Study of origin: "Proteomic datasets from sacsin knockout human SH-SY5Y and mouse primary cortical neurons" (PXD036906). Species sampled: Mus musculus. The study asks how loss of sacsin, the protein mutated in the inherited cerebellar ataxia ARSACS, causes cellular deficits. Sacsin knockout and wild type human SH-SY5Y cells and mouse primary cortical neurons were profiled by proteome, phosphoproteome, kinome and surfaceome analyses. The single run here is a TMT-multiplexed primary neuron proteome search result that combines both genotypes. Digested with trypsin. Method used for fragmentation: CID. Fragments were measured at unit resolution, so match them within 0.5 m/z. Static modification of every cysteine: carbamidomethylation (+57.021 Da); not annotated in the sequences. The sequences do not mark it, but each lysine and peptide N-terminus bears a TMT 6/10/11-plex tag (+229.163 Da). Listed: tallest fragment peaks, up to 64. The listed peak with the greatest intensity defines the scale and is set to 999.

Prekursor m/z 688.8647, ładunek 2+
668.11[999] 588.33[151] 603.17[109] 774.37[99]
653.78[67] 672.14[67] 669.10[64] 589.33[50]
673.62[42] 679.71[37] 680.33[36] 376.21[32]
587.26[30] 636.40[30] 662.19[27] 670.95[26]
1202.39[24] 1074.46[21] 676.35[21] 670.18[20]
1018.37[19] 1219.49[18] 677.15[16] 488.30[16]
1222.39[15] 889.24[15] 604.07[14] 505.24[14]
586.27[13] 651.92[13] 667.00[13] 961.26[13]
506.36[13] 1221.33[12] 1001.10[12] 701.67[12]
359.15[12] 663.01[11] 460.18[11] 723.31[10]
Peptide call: EEDSASLLQR 0.99
Modified residues: only the fixed ones
Chemical formula: C54[13C]4H98N15[15N]O22
Share of listed intensity explained: 18%
Bond coverage: 3 of 9
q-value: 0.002
Species: Mus musculus
Precursor neutral mass: 1375.715 Da
Order not shown by the fragments: E1-D3, S4-L8
Assigned peaks: 603.17 [b3] | 774.37 [y7] | 672.14 [b4-H2O] | 679.71 [parent-H2O++] | 662.19 [a4] | 1202.39 [b9] | 1074.46 [b8] | 604.07 [b3 iso1]